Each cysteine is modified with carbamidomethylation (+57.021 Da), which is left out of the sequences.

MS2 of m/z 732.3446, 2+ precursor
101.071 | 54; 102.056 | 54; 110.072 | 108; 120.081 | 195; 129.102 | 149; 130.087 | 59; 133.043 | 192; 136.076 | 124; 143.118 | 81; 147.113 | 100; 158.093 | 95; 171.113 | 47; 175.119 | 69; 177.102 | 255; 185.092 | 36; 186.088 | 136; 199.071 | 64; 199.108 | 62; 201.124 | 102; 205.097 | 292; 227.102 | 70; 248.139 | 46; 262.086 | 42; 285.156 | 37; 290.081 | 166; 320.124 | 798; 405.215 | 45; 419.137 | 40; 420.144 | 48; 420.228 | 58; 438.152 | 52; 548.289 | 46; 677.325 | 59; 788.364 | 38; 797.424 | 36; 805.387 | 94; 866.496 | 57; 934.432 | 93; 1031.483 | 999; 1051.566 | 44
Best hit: GFDLPEQEQCLK - confident
Elemental formula: C63H98N16O22S; Calculated mass: 1462.6762 Da; Precursor error: -1.1 ppm; Share of listed intensity explained: 71%; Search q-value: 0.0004; Source protein: Interferon gamma inducible protein 47 (Ifi47, Q99M59)
Peak annotations:
101.071 | 54 <imm Q>; 102.056 | 54 <imm E>; 110.072 | 108 <n/a>; 120.081 | 195 <imm F>; 129.102 | 149 <y1-H2O>; 130.087 | 59 <y1-NH3>; 133.043 | 192 <imm C(cam)>; 136.076 | 124 <n/a>; 143.118 | 81 <n/a>; 147.113 | 100 <y1>; 158.093 | 95 <n/a>; 171.113 | 47 <n/a>; 175.119 | 69 <n/a>; 177.102 | 255 <a2>; 185.092 | 36 <n/a>; 186.088 | 136 <n/a>; 199.071 | 64 <n/a>; 199.108 | 62 <internal PE-CO>; 201.124 | 102 <n/a>; 205.097 | 292 <b2>; 227.102 | 70 <internal PE>; 248.139 | 46 <n/a>; 262.086 | 42 <n/a>; 285.156 | 37 <n/a>; 290.081 | 166 <n/a>; 320.124 | 798 <b3>; 405.215 | 45 <n/a>; 419.137 | 40 <n/a>; 420.144 | 48 <n/a>; 420.228 | 58 <y3>; 438.152 | 52 <n/a>; 548.289 | 46 <y4>; 677.325 | 59 <y5>; 788.364 | 38 <y6-NH3>; 797.424 | 36 <n/a>; 805.387 | 94 <y6>; 866.496 | 57 <n/a>; 934.432 | 93 <y7>; 1031.483 | 999 <y8>; 1051.566 | 44 <n/a>

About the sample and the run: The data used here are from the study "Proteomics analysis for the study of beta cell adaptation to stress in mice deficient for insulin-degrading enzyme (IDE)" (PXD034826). Taxon: Mus musculus. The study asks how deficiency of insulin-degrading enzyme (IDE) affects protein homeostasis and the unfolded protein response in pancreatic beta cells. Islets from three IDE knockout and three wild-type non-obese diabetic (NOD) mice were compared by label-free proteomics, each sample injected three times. Recorded for this sample: strain: NOD; material: pancreatic islets. Proteins were subjected to digestion with trypsin. The instrument in this experiment was timsTOF. Note that fragments of known charge are reported as if singly charged.